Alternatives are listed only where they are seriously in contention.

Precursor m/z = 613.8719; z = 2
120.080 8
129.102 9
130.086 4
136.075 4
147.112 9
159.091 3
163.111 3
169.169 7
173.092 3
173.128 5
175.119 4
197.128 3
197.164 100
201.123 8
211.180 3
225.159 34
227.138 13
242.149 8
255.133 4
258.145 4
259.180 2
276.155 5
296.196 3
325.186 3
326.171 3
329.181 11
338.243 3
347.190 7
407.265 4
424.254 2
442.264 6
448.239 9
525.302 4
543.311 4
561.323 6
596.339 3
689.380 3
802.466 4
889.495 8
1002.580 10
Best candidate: (+26)-VVISLQLTAEK [0.85]
Modifications: an acetaldehyde adduct on the N-terminus | Theoretical neutral mass: 1225.7282 Da | Explained intensity: 78% | From protein: Peroxiredoxin-6 (PRDX6, P30041) | Organism: Homo sapiens
Assignments: y1-H2O 129.102; y1-NH3 130.086; y1 147.112; internal TA 173.092; internal IS-CO 173.128; a2 197.164; internal IS 201.123; b2 225.159; internal LQ 242.149; y2-H2O 258.145; y2 276.155; y3-H2O 329.181; b3 338.243; y3 347.190; b4-H2O 407.265; internal ISLQ 442.264; y4 448.239; y5-H2O 543.311; y5 561.323; y6 689.380; y7 802.466; y8 889.495; y9 1002.580

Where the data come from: Source organism: Homo sapiens. Experimental condition: strain: OCI-AML5; material: cells. The peptides come from proteins digested with trypsin. Spectra from Q Exactive HF, fragmentation method HCD.